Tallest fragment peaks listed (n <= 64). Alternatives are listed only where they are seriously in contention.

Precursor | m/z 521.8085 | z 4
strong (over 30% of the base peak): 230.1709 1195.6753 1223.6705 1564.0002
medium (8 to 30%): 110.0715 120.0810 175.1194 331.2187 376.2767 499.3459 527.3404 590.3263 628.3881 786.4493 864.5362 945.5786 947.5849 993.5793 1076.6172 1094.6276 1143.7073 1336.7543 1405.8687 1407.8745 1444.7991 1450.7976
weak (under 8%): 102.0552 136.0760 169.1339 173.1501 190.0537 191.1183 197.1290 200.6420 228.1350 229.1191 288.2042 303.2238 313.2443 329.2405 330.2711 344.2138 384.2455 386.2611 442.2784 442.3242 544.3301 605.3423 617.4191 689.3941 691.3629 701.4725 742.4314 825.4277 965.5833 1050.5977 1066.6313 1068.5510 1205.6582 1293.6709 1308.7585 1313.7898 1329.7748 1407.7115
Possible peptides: {"[TMT6plex]-TPVIDADK[TMT6plex]PVSSQLR": 0.99}
Modifications: a TMT 6/10/11-plex tag on the N-terminus and a TMT 6/10/11-plex tag on K8
Elemental formula: C86[13C]8H160N22[15N]2O28
Intensity explained: 28%
Cleavages seen: 10 of 14
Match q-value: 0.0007
From protein: Cytoplasmic dynein 1 heavy chain 1 (DYNC1H1, Q14204)
What each peak is: 175.12 = y1, 288.20 = y2, 590.33 = y5, 689.39 = y6, 786.45 = y7, 1143.71 = y8, 1329.77 = y10, 1444.80 = y11, 331.22 = b1, 527.34 = b3, 303.22 = a1, 499.35 = a3, 230.17 = whole tag

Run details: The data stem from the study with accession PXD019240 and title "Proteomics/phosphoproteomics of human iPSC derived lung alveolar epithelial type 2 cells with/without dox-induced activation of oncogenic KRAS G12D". Sample organism: Homo sapiens. Conditions of this sample: strain: iPSC line with NKX2-1 GFP and SFTPC tdTomato reporters; material: iPSC-derived alveolar epithelial type 2 cells; genotype: doxycycline-inducible KRAS G12D in AAVS1; extract: whole proteome; tmt mix: doxycycline vs vehicle. Digested with trypsin. Data acquired on Q Exactive HF-X. Fragment peaks have been charge-reduced to 1+ wherever their charge could be determined.